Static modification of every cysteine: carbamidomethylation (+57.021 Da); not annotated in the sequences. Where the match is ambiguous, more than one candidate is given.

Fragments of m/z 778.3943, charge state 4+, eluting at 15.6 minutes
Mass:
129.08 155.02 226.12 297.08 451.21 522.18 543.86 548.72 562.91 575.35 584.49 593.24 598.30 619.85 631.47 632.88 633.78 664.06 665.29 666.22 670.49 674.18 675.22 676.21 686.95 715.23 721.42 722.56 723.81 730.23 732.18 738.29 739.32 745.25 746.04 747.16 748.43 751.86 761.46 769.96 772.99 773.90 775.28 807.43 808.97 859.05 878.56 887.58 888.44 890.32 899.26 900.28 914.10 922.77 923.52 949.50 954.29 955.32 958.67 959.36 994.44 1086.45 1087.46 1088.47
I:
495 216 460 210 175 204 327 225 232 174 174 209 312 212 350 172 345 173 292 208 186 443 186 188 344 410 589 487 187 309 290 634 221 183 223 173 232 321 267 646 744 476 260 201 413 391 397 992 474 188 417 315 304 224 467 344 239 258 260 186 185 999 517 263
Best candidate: SKEN(+0.98)DVPGAPGAAAAGTATASAKPGPAAATTTATK (very likely, 85%)
Mods: deamidation on N4 | Mass error: -1.5 ppm | Explained intensity: 41% | Bonds covered: 11 of 34 | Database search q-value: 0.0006
Matched peaks: 1086.45 = y12, 543.86 = y12(2+), 772.99 = y17(2+), 859.05 = y19(2+), 887.58 = y20(2+), 958.67 = y22(2+), 994.44 = y23(2+), 738.29 = y26(3+), 674.18 = b6, 899.26 = b9, 562.91 = b12(2+), 598.30 = b13(2+), 633.78 = b14(2+), 748.43 = b17(2+), 955.32 = b33(3+), 129.08 = y1-18, 676.21 = y7-17, 686.95 = y24(3+) or y15(2+), 922.77 = y21(2+) or y32(3+), 675.22 = b6 M+1, 1087.46 = y12 M+1

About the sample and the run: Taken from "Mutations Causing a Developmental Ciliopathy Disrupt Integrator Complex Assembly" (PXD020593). Species in the dataset: Drosophila melanogaster and Homo sapiens. The study identifies INTS13 germline variants in families with an oral-facial-digital ciliopathy and tests how they affect Integrator complex assembly. These runs are affinity pull-downs from nuclear extracts of S2 cells expressing tagged wild-type INTS13, the two patient-derived INTS13 variants, or INTS15, compared with control pull-downs, to identify co-purifying Integrator subunits. Sample conditions: strain: S2. Proteolysis was carried out with trypsin. The peptides were measured on Orbitrap Fusion. The fragment scans are low resolution (about ±0.5 m/z).